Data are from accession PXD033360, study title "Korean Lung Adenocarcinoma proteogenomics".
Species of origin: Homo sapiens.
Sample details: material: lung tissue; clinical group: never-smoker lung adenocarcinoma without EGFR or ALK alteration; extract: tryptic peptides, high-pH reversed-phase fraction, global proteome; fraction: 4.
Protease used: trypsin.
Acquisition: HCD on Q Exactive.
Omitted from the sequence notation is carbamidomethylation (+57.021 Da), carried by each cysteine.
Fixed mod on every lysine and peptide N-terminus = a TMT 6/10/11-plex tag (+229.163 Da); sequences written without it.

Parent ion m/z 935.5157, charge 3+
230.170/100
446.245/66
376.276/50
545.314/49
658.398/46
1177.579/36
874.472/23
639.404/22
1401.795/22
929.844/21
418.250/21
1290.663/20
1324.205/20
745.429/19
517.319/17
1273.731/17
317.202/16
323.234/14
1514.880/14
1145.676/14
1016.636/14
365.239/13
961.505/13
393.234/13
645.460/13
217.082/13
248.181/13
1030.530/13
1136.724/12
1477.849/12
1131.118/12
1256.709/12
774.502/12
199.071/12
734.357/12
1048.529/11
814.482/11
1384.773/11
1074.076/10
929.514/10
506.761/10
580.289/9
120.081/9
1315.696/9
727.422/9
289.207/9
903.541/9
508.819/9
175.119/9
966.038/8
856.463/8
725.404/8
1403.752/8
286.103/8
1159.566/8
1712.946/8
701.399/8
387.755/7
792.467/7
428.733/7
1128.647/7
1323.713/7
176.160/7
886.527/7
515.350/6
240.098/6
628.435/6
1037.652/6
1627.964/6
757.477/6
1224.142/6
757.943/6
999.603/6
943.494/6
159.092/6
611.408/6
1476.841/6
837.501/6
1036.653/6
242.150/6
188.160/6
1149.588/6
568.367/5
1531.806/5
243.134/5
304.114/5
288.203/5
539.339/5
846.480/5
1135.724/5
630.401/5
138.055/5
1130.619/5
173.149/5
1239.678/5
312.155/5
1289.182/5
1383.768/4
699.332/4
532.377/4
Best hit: SEVLSESSELLQQELEELRK, 0.99
Mods: only the fixed ones | Intensity explained: 75% | Bond coverage: 19 of 19 | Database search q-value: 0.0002 | From protein: Thyroid receptor-interacting protein 11 (TRIP11, Q15643) | Residues: 1335-1354 | Taxon: Homo sapiens
Explained peaks:
mz,ion
376.276,y1 +K
532.377,y2 +R
645.460,y3 +L
323.234,y3++
774.502,y4 +E
387.755,y4++
903.541,y5 +E
1016.636,y6 +L
508.819,y6++
1145.676,y7 +E
1273.731,y8 +Q
1401.795,y9 +Q
701.399,y9++
1514.880,y10 +L
757.943,y10++
1627.964,y11 +L
814.482,y11++
966.038,y14++ +SSE
1074.076,y16++ +SE
1130.619,y17++ +L
317.202,b1 +S
446.245,b2 +E
545.314,b3 +V
658.398,b4 +L
745.429,b5 +S
874.472,b6 +E
961.505,b7 +S
1048.529,b8 +S
1177.579,b9 +E
1290.663,b10 +L
1403.752,b11 +L
1531.806,b12 +Q
515.350,y2-NH3
628.435,y3-NH3
757.477,y4-NH3
886.527,y5-NH3
999.603,y6-NH3
1128.647,y7-NH3
1256.709,y8-NH3
1383.768,y9-H2O
1384.773,y9-NH3
727.422,b5-H2O
856.463,b6-H2O
943.494,b7-H2O
1030.530,b8-H2O
1159.566,b9-H2O
289.207,a1
418.250,a2
517.319,a3
630.401,a4
846.480,a6
1149.588,a9
929.514,parent-H2O+++
929.844,parent-NH3+++
199.071,SE-H2O internal
217.082,SE internal
242.150,LQ internal
243.134,EL internal
286.103,SES-H2O internal
304.114,SES internal
230.170,whole tag
1131.118,y17++ iso1